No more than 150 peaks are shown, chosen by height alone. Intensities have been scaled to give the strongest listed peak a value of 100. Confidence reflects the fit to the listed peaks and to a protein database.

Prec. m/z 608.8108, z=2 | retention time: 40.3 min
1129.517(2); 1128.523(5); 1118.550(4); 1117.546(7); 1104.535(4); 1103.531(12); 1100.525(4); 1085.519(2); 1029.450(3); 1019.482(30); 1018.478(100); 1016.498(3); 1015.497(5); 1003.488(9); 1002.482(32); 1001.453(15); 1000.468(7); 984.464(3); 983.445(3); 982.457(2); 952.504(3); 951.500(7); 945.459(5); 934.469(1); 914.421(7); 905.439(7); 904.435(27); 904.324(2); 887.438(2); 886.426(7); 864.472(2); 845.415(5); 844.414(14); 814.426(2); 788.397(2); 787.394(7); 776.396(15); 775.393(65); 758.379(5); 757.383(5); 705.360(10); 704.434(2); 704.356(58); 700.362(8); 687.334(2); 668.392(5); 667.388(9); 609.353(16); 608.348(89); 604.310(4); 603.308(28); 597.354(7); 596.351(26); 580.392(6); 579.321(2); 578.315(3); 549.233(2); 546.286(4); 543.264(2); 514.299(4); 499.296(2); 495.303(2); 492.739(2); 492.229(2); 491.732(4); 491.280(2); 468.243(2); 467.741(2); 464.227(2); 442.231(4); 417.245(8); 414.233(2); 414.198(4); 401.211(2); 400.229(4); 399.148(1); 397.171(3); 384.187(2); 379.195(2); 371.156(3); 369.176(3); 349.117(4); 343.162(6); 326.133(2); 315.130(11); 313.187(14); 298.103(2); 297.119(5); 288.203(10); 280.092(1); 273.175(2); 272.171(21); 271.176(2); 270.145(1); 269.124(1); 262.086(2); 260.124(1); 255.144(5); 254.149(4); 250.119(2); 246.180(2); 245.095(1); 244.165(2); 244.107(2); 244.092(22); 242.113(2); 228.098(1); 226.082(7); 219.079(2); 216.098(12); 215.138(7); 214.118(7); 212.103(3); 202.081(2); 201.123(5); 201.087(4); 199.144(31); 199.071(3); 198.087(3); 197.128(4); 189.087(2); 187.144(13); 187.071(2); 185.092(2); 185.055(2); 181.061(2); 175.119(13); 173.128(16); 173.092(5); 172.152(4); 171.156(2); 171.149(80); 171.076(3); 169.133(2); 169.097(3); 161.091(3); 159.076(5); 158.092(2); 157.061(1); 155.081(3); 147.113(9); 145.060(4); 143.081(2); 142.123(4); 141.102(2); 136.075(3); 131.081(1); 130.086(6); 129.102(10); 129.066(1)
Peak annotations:
- 1018.48: y9
- 171.15: a2
- 775.39: y7
- 704.36: y6
- 199.14: b2
- 1019.48: y9 isotope
- 603.31: y5
- 904.44: y8
- 244.09: NE internal
- 776.40: y7 isotope
- 1001.45: y9-NH3
- 313.19: b3
- 175.12: y1
- 216.10: NE-CO internal
- 315.13: NEA internal
- 705.36: y6 isotope
- 288.20: y2
- 417.25: y3
- 1000.47: y9-H2O
- 214.12: VN internal
- 1117.55: y10
- 905.44: y8 isotope
- 226.08: NE-H2O internal
- 886.43: y8-H2O
- 343.16: VNE internal
- 159.08: TG internal
- 757.38: y7-H2O
- 173.09: AT internal
- 297.12: NEA-H2O internal
- 758.38: y7-H2O isotope
- 201.09: EA internal
- 604.31: y5 isotope
- 442.23: b4
- 546.29: y4
- 1100.53: y10-NH3
- 1118.55: y10 isotope
- 172.15: a2 isotope
- 414.20: VNEA internal
- 155.08: AT-H2O internal
- 158.09: y1-NH3
- 414.23: a4
- 687.33: y6-NH3
- 271.18: y2-NH3
- 379.20: y7-H2O 2+
- 187.07: GE internal
- 245.10: NE internal isotope
- 131.08: TG-CO internal
Candidates, best first: {"VVNEATGEELR": "almost certain, 99%"}
Modifications: none
Formula: C50H85N15O20
Theoretical neutral mass: 1215.6095 Da
Cleavages seen: 10 of 10
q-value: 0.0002
Precursor neutral mass: 1215.607 Da

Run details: Biological source: Marchantia polymorpha. enzyme=trypsin. Note that the data were acquired on Orbitrap Exploris 480 with HCD fragmentation.